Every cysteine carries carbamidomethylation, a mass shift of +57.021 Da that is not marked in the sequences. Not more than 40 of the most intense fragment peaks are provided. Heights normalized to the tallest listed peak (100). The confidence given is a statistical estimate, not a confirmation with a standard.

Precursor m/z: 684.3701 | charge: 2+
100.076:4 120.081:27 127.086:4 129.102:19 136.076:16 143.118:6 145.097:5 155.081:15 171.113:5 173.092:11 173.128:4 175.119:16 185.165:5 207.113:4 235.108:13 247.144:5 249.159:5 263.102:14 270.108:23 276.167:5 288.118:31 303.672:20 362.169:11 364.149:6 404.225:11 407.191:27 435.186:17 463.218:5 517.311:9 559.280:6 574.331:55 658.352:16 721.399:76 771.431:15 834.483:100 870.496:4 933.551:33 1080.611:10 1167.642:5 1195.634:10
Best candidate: ATDFVLFGLQTR
Confidence in the match: 99%
Lower-ranked matches: n/a
Modified residues: none | Chemical formula: C63H98N16O18 | Calculated mass: 1366.7245 Da | Precursor error: +0.8 ppm | Stretches of unproven order: A1-T2
Ion assignments:
175.119,y1
276.167,y2
404.225,y3
517.311,y4
574.331,y5
721.399,y6
834.483,y7
933.551,y8
1080.611,y9
173.092,b2
288.118,b3
435.186,b4
155.081,b2-H2O
270.108,b3-H2O
145.097,a2
407.191,a4
143.118,int. GL-CO
171.113,int. GL
235.108,int. DF-CO
247.144,int. FV
263.102,int. DF
362.169,int. DFV
364.149,int. TDF
463.218,int. TDFV
120.081,Imm-F

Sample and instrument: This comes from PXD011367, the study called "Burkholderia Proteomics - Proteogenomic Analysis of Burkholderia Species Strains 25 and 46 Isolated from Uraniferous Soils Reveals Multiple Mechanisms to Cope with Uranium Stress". Taxon: Burkholderia sp. H5.7(2011). Sample conditions: strain: SRS-46; genome: SAMN08567954; material: cells; treatment: uranyl nitrate; dose: 1000 µM uranium; time: 1 day; medium: 4 M medium with 0.04% yeast extract. Enzyme used for proteolysis: trypsin. Tandem mass spectra were obtained on Q Exactive.